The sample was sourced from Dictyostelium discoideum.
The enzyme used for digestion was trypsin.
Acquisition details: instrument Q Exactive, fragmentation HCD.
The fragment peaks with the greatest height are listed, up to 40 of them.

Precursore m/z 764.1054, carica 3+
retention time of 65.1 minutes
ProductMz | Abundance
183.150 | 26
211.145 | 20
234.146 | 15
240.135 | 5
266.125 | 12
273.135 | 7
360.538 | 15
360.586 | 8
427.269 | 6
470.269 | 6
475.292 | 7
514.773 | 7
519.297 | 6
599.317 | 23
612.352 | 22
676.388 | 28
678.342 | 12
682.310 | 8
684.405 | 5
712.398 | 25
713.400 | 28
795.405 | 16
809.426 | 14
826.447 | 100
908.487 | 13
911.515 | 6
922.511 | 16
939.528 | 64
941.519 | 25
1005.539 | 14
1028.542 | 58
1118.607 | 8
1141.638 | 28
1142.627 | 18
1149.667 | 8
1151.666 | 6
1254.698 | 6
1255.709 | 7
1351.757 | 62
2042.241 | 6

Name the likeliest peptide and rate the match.
1. KEGGLGGINIPLLSDLTHQISK [very high]

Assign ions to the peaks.
183.150 is IP-CO internal, 211.145 is IP internal, 234.146 is y2, 240.135 is b2-H2O, 266.125 is HQ internal, 470.269 is b10^2+, 475.292 is y4, 514.773 is y9^2+, 599.317 is b7, 612.352 is y5, 676.388 is y12^2+, 684.405 is a8, 712.398 is b8, 713.400 is y6, 809.426 is b9-NH3, 826.447 is b9, 908.487 is b18^2+, 922.511 is b10-NH3, 939.528 is b10, 941.519 is y8, 1028.542 is y9, 1141.638 is y10, 1149.667 is b12, 1254.698 is y11, 1255.709 is y11 M+1, 1351.757 is y12

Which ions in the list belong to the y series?
y2, y4, y5, y6, y8, y9, y10, y11 and y12.

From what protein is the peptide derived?
Peroxiredoxin-4 (prdx4, Q555L5), residues 152 to 173.

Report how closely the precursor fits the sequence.
Against the calculated m/z of 764.0970, the error is +11.0 ppm.

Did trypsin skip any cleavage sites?
1 skipped, after K1.